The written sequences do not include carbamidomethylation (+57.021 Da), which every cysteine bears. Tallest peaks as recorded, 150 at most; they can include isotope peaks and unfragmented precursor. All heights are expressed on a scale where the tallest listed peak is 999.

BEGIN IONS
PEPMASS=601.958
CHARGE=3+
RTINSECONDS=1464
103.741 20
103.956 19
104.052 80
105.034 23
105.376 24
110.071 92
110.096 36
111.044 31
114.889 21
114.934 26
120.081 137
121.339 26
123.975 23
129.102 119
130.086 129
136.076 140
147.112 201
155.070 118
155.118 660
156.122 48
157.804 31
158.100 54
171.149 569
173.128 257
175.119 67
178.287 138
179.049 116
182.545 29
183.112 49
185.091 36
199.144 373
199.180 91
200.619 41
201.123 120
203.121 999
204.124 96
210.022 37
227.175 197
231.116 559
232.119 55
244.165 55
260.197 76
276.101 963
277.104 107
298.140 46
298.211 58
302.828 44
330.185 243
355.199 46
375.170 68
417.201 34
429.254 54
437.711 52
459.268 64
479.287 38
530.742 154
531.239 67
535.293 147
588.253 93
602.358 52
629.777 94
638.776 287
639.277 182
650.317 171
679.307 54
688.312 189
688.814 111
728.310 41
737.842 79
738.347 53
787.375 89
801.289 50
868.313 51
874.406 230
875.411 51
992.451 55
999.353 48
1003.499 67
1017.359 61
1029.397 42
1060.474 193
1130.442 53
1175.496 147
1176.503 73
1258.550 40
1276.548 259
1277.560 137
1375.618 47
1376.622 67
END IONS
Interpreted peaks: y1+ +K = 147.112, y2+ +L = 260.197, y5+ +GSM = 535.293, y6+ +D = 650.317, y7+ +H = 787.375, y8+ +S = 874.406, y8++ = 437.711, y10+ +GE = 1060.474, y10++ = 530.742, y11+ +D = 1175.496, y11++ = 588.253, y12+ +T = 1276.548, y12++ = 638.776, y13+ +V = 1375.618, y13++ = 688.312, y14++ +V = 737.842, b2+ +VM = 231.116, b3+ +V = 330.185, b4+ +V = 429.254, y1-H2O+ = 129.102, y1-NH3+ = 130.086, y12-H2O+ = 1258.550, y12-H2O++ = 629.777, y13-H2O++ = 679.307, a2+ = 203.121, int. VV-CO = 171.149, int. VT-CO = 173.128, int. VT-H2O = 183.112, int. VV = 199.144, int. VT = 201.123, int. GSM = 276.101, int. VVV = 298.211, Imm-M = 104.052, Imm-H = 110.071, a2+ isotope = 204.124, b2+ isotope = 232.119, int. GSM isotope = 277.104, y10++ isotope = 531.239, y12++ isotope = 639.277, y13++ isotope = 688.814, y14++ isotope = 738.347, y8+ isotope = 875.411, y11+ isotope = 1176.503, y12+ isotope = 1277.560, y13+ isotope = 1376.622
Candidates:
1. VMVVVTDGESHDGSMLK (confident)
Modified residues: none
Molecular formula: C75H126N20O27S2
Theoretical neutral mass: 1802.8543 Da
Intensity explained: 73%
Protein match: Integrin alpha-2 (ITGA2, P17301)
Protein positions: 277-293
Neutral mass: 1802.852 Da

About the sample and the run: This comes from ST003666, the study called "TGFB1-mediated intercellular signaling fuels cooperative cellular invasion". Derived from Homo sapiens. The study asks how leader and follower cell subpopulations, isolated from a collectively invading cancer cell population by image-guided selection (SaGA), communicate during cooperative invasion. Conditioned media from the two subpopulations were compared by label-free proteomics to define differences in their secreted proteins. Conditions of this sample: material: conditioned medium; strain: leader subpopulation. Protease used: trypsin. These are HCD spectra acquired on Thermo Orbitrap Fusion Lumos Tribrid.